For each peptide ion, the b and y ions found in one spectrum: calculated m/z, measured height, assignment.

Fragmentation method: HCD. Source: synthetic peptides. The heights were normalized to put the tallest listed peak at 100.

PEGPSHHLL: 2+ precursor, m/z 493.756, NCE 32
- [132.102, 21] (y1)
- [227.103, 72] (b2)
- [245.186, 20] (y2)
- [284.124, 20] (b3)
- [352.198, 10] (y6^2+)
- [371.667, 93] (b7^2+)
- [380.709, 13] (y7^2+)
- [382.245, 36] (y3)
- [428.209, 36] (b8^2+)
- [445.230, 4] (y8^2+)
- [519.304, 13] (y4)
- [605.268, 76] (b6)
- [703.389, 21] (y6)
- [742.327, 33] (b7)
- [760.410, 100] (y7)
- [889.453, 47] (y8)

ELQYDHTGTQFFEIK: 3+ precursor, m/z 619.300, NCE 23
- [147.113, 5] (y1)
- [243.134, 8] (b2)
- [260.197, 9] (y2)
- [342.192, 3] (y5^2+)
- [371.193, 3] (b3)
- [389.239, 3] (y3)
- [406.221, 3] (y6^2+)
- [535.779, 1] (y9^2+)
- [536.308, 10] (y4)
- [604.309, 8] (y10^2+)
- [661.822, 35] (y11^2+)
- [683.376, 23] (y5)
- [743.354, 100] (y12^2+)
- [807.383, 43] (y13^2+)
- [811.435, 6] (y6)
- [863.925, 2] (y14^2+)
- [912.483, 2] (y7)
- [969.504, 4] (y8)
- [1070.552, 3] (y9)

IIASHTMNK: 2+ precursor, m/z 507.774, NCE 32
- [227.175, 33] (b2)
- [394.690, 23] (y7^2+)
- [451.232, 20] (y8^2+)
- [493.244, 12] (y4)
- [630.303, 13] (y5)
- [717.335, 21] (y6)
- [788.372, 100] (y7)
- [901.456, 10] (y8)

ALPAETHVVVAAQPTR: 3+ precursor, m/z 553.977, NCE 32
- [175.119, 6] (y1)
- [185.128, 22] (b2)
- [187.113, 3] (y3^2+)
- [251.143, 1] (y4^2+)
- [371.714, 3] (y7^2+)
- [373.219, 39] (y3)
- [501.278, 17] (y4)
- [539.312, 8] (y10^2+)
- [572.315, 38] (y5)
- [589.836, 6] (y11^2+)
- [643.352, 61] (y6)
- [644.356, 12] (b13^2+)
- [654.357, 8] (y12^2+)
- [689.875, 23] (y13^2+)
- [738.402, 100] (y14^2+)
- [742.421, 66] (y7)
- [743.407, 17] (b15^2+)
- [841.489, 62] (y8)
- [918.504, 1] (b9)
- [940.557, 22] (y9)
- [1077.616, 8] (y10)
- [1178.664, 3] (y11)

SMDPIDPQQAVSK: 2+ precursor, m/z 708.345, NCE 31
- [147.113, 7] (y1)
- [219.080, 22] (b2)
- [234.145, 16] (y2)
- [333.213, 5] (y3)
- [334.107, 26] (b3)
- [379.214, 4] (y7^2+)
- [404.250, 8] (y4)
- [431.159, 8] (b4)
- [436.727, 2] (y8^2+)
- [532.309, 6] (y5)
- [541.796, 63] (y10^2+)
- [544.244, 3] (b5)
- [599.309, 8] (y11^2+)
- [660.367, 3] (y6)
- [757.420, 100] (y7)
- [872.447, 65] (y8)
- [985.531, 13] (y9)
- [1082.584, 39] (y10)
- [1197.611, 14] (y11)

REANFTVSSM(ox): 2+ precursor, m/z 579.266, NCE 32
- [166.053, 100] (y1)
- [253.085, 67] (y2)
- [286.151, 1] (b2)
- [340.117, 36] (y3)
- [357.188, 3] (b3)
- [360.177, 5] (b6^2+)
- [439.186, 5] (y4)
- [453.227, 2] (b8^2+)
- [471.231, 12] (b4)
- [540.233, 2] (y5)
- [618.299, 19] (b5)
- [719.347, 38] (b6)
- [818.416, 61] (b7)
- [905.448, 38] (b8)
- [992.480, 19] (b9)

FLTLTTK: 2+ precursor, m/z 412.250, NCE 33
- [147.113, 34] (y1)
- [248.160, 47] (y2)
- [261.160, 15] (b2)
- [349.208, 62] (y3)
- [462.292, 23] (y4)
- [563.340, 100] (y5)
- [676.424, 31] (y6)

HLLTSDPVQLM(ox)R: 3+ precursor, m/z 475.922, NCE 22
- [175.119, 3] (y1)
- [218.123, 1] (y3^2+)
- [251.150, 6] (b2)
- [282.152, 8] (y4^2+)
- [322.154, 5] (y2)
- [334.174, 3] (b6^2+)
- [364.234, 4] (b3)
- [380.213, 48] (y6^2+)
- [382.701, 57] (b7^2+)
- [432.235, 8] (b8^2+)
- [435.238, 24] (y3)
- [437.726, 3] (y7^2+)
- [465.282, 4] (b4)
- [496.264, 3] (b9^2+)
- [552.314, 3] (b5)
- [563.297, 100] (y4)
- [662.365, 9] (y5)
- [667.341, 89] (b6)
- [759.418, 9] (y6)
- [764.394, 21] (b7)
- [863.462, 12] (b8)
- [991.521, 2] (b9)

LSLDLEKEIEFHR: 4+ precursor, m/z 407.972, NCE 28
- [156.593, 1] (y2^2+)
- [175.119, 7] (y1)
- [201.123, 28] (b2)
- [230.127, 6] (y3^2+)
- [312.178, 7] (y2)
- [351.190, 2] (y5^2+)
- [400.884, 2] (y9^3+)
- [429.234, 2] (b4)
- [439.226, 3] (y10^3+)
- [459.246, 15] (y3)
- [476.921, 9] (y11^3+)
- [479.759, 15] (y7^2+)
- [505.932, 7] (y12^3+)
- [544.280, 12] (y8^2+)
- [588.289, 17] (y4)
- [600.822, 22] (y9^2+)
- [658.336, 100] (y10^2+)
- [659.350, 24] (b11^2+)
- [701.373, 12] (y5)
- [714.878, 4] (y11^2+)
- [830.416, 15] (y6)
- [928.499, 2] (b8)
- [958.510, 6] (y7)
- [1087.553, 3] (y8)

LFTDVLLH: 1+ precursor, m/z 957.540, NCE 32
- [156.077, 100] (y1)
- [261.160, 31] (b2)
- [269.161, 69] (y2)
- [382.245, 39] (y3)
- [477.234, 52] (b4)
- [576.303, 62] (b5)
- [689.387, 48] (b6)
- [697.388, 19] (y6)

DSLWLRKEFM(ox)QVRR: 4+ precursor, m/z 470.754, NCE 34
- [175.119, 14] (y1)
- [203.066, 14] (b2)
- [279.677, 1] (y4^2+)
- [422.568, 6] (y9^3+)
- [426.729, 6] (y6^2+)
- [450.259, 4] (b7^2+)
- [460.263, 31] (y10^3+)
- [491.250, 2] (y7^2+)
- [522.289, 100] (y11^3+)
- [555.298, 5] (y8^2+)
- [559.984, 54] (y12^3+)
- [588.314, 1] (b9^2+)
- [588.995, 13] (y13^3+)
- [615.314, 23] (b5)

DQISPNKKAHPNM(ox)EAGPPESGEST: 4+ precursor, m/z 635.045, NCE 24
- [120.066, 15] (y1)
- [207.098, 27] (y2)
- [244.093, 15] (b2)
- [357.177, 3] (b3)
- [480.194, 4] (y5)
- [536.260, 11] (b14^3+)
- [559.939, 19] (b15^3+)
- [578.946, 32] (b16^3+)
- [611.297, 25] (b17^3+)
- [643.648, 2] (b18^3+)
- [686.662, 21] (b19^3+)
- [706.289, 6] (y7)
- [715.672, 14] (b20^3+)
- [734.680, 9] (b21^3+)
- [739.364, 2] (b13^2+)
- [777.694, 22] (b22^3+)
- [803.342, 4] (y8)
- [803.886, 12] (b14^2+)
- [806.705, 9] (b23^3+)
- [839.404, 23] (b15^2+)
- [860.363, 3] (y9)
- [867.915, 100] (b16^2+)
- [916.441, 10] (b17^2+)
- [1029.489, 16] (b19^2+)
- [1073.005, 2] (b20^2+)
- [1101.516, 5] (b21^2+)